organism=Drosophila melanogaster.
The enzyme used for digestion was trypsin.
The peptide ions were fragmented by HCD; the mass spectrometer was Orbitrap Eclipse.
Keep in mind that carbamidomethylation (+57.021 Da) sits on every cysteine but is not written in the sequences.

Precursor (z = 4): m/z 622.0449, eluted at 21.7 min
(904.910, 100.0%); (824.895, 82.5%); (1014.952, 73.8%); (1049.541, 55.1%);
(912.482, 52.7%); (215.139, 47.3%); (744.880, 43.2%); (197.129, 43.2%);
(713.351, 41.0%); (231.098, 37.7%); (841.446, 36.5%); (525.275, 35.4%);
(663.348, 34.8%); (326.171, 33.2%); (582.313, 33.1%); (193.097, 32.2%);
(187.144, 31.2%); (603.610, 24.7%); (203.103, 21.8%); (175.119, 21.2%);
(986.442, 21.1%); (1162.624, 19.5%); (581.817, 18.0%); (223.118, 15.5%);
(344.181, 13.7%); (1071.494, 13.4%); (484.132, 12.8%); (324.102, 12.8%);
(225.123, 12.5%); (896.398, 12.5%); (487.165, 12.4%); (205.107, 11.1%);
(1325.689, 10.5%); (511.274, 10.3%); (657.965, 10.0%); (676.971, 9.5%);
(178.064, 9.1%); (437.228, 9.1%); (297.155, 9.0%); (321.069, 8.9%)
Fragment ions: y1 at 175.119, y4 at 511.274, y5 at 582.313, y6 at 713.351, y7 at 841.446, y8 at 912.482, y9 at 1049.541, y9²⁺ at 525.275, y10 at 1162.624, y10²⁺ at 581.817, y11 at 1325.689, y11²⁺ at 663.348, y12²⁺ at 744.880, y13²⁺ at 824.895, y14²⁺ at 904.910, y14³⁺ at 603.610, y15²⁺ at 986.442, y15³⁺ at 657.965, y16²⁺ at 1014.952, y16³⁺ at 676.971, y17²⁺ at 1071.494, b2 at 215.139, b3 at 344.181, y14-NH3²⁺ at 896.398, b2-H2O at 197.129, b3-H2O at 326.171, a2 at 187.144, internal TE-CO at 203.103, internal TE at 231.098, internal CC at 321.069, internal YC at 324.102, internal YCC at 484.132, internal CYY at 487.165
Putative IDs:
  ITELGYCCYYIHAKMAQAHR [99%]
Elemental formula: C109H165N31O30S3; Calculated mass: 2484.1501 Da; Mass error: +0.2 ppm; Share of listed intensity explained: 91%; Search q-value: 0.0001; Neutral mass: 2484.150 Da; Order taken from the database: I1-T2, Q17-H19